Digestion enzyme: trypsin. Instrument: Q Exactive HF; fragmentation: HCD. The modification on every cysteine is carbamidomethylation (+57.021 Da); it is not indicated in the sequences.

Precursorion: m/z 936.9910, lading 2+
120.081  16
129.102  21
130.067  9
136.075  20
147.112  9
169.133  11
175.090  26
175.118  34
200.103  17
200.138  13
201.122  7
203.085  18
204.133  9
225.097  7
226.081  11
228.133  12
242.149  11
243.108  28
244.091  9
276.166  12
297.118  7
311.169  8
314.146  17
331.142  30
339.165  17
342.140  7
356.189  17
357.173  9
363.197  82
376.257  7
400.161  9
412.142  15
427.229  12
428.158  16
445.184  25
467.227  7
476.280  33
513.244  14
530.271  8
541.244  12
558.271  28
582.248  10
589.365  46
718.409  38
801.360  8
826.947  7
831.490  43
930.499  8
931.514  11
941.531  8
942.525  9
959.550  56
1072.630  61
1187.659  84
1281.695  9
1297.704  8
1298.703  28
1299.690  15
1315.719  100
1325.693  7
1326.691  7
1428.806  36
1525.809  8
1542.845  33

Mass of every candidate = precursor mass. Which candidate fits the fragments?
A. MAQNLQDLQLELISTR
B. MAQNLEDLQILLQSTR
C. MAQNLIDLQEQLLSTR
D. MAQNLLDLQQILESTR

Answer: A, MAQNLQDLQLELISTR. A count of matched b and y ions gives 18 for A, 10 for B, 12 for C and 11 for D.

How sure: 99%
Interpreted peaks:
175.090  a2+
175.118  y1+
200.103  internal-AQ
200.138  internal-NL-CO
201.122  internal-IS
203.085  b2+
228.133  internal-NL
242.149  internal-LQ
243.108  internal-QN
244.091  internal-QD
276.166  y2+
314.146  internal-AQN
331.142  b3+
356.189  internal-QNL
357.173  internal-LQD
363.197  y3+
427.229  internal-AQNL
428.158  b4-NH3+
445.184  b4+
476.280  y4+
530.271  a5+
541.244  b5-NH3+
558.271  b5+
589.365  y5+
718.409  y6+
801.360  b7+
826.947  y14-H2O++
831.490  y7+
941.531  y8-H2O+
942.525  y8-NH3+
959.550  y8+
1072.630  y9+
1187.659  y10+
1297.704  y11-H2O+
1298.703  y11-NH3+
1315.719  y11+
1428.806  y12+
1525.809  y13-NH3+
1542.845  y13+